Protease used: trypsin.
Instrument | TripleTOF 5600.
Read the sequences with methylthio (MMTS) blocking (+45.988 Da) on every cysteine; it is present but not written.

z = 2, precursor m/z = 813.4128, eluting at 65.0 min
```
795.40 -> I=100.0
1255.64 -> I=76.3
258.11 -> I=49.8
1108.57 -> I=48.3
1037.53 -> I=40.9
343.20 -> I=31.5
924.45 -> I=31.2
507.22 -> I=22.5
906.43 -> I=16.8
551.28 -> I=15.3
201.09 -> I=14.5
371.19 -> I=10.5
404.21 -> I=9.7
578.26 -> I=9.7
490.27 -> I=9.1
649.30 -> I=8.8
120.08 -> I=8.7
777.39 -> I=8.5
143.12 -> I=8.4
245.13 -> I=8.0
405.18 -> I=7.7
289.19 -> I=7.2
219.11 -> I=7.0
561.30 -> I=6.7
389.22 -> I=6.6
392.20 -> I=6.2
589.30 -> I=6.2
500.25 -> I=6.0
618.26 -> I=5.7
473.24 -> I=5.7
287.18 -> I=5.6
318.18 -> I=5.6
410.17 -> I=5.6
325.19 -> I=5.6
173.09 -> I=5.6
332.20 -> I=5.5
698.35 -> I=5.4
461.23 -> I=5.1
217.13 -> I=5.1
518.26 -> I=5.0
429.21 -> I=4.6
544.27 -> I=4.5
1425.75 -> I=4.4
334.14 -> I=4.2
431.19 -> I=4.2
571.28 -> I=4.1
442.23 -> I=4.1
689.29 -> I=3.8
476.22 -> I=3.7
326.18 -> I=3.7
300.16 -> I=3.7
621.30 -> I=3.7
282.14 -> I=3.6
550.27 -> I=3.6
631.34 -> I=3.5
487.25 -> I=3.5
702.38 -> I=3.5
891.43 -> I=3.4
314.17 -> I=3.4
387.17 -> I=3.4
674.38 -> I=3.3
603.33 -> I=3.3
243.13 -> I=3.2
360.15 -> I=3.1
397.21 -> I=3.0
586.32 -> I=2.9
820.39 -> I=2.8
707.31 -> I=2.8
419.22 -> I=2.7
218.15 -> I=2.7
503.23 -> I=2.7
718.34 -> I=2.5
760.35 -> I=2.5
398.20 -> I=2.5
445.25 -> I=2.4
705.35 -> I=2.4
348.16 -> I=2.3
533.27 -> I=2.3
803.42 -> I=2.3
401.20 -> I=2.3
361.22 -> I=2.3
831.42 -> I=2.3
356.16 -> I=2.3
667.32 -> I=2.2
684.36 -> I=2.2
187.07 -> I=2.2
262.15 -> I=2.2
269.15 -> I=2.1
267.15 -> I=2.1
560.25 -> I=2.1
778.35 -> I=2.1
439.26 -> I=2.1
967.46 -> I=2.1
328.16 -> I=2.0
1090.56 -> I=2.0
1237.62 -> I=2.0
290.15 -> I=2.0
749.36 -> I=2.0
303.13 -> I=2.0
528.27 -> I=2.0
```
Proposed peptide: AEGIFALEPFFDAAK, 99%
Elemental formula: C78H112N16O22 | Calculated monoisotopic mass: 1624.8137 Da | Explained intensity: 81% | Backbone bonds with an ion: 12 of 14 | Neutral mass: 1624.811 Da
Annotated peaks: 120.08: F immonium, 173.09: a2, 187.07: int EG, 201.09: b2, 217.13: int PF-CO, 218.15: y2, 219.11: int FA, 243.13: int LE, 245.13: int PF, 258.11: b3, 282.14: int EGI-H2O, 289.19: y3, 300.16: int EGI, 314.17: int ALE, 318.18: int GIF, 332.20: int IFA, 334.14: int FDA, 343.20: a4, 371.19: b4, 389.22: int GIFA, 392.20: int PFF, 398.20: y7++, 404.21: y4, 405.18: int FDAA, 410.17: int FFD, 487.25: int LEPF, 490.27: a5, 500.25: b5-H2O, 507.22: int PFFD, 518.26: b5, 533.27: y5-H2O, 551.28: y5, 561.30: a6, 571.28: b6-H2O, 578.26: int PFFDA, 589.30: b6, 649.30: int PFFDAA, 674.38: a7, 684.36: b7-H2O, 698.35: y6, 702.38: b7, 777.39: y7-H2O, 795.40: y7, 831.42: b8, 906.43: y8-H2O, 924.45: y8, 1037.53: y9, 1090.56: y10-H2O, 1108.57: y10, 1237.62: y11-H2O, 1255.64: y11, 1425.75: y13